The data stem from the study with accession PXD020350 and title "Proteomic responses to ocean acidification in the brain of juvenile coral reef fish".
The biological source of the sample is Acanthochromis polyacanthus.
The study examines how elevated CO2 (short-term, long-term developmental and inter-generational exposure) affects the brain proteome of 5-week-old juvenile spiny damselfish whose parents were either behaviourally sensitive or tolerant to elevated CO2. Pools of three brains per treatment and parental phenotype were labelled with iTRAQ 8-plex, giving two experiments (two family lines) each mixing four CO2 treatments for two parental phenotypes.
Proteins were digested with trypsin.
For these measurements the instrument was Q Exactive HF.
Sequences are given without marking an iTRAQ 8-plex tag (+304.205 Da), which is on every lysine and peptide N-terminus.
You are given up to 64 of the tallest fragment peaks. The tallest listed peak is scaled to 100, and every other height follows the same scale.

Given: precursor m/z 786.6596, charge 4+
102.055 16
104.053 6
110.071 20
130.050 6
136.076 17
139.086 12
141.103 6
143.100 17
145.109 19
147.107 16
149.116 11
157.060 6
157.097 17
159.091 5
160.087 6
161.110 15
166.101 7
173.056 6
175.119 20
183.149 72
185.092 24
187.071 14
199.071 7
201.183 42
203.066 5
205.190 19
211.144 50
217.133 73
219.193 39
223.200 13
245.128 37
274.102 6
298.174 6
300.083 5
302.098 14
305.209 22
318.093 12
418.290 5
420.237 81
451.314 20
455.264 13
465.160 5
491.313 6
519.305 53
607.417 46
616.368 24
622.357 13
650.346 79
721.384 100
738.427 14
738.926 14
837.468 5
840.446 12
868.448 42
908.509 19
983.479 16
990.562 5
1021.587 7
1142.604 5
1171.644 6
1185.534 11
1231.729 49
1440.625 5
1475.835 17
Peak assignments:
175.119,y1 +R
607.417,y2 +K
837.468,y4 +DD
908.509,y5 +A
1021.587,y6 +I
1231.729,y8 +PI
616.368,y8²⁺
1475.835,y10 +PF
738.427,y10²⁺
420.237,b1 +D
519.305,b2 +V
650.346,b3 +M
721.384,b4 +A
868.448,b5 +F
983.479,b6 +N(+0.98)
1185.534,b8 +SD
1440.625,b11-H2O
491.313,a2
622.357,a3
157.097,int SP-CO
173.056,int DG
183.149,int PL-CO
185.092,int SP
187.071,int GE
203.066,int N(+0.98)S
211.144,int PL
217.133,int PF-CO
245.128,int PF
274.102,int GES
298.174,int SPL
300.083,int N(+0.98)SD-H2O
302.098,int DGE
318.093,int N(+0.98)SD
455.264,int PLPF
465.160,int FN(+0.98)SD
102.055,immonium E
104.053,immonium M
305.209,cleaved tag
738.926,y10²⁺ isotope
First choice: DVMAFN(+0.98)SDGESPLPFPIIADDKR
Chance of being right: 0.98
Other possibilities: nothing close
Elemental formula: C126[13C]14H219N33[15N]2O44S | Calculated mass: 3142.6106 Da | Error: -0.4 ppm | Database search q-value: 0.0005 | Neutral mass: 3142.609 Da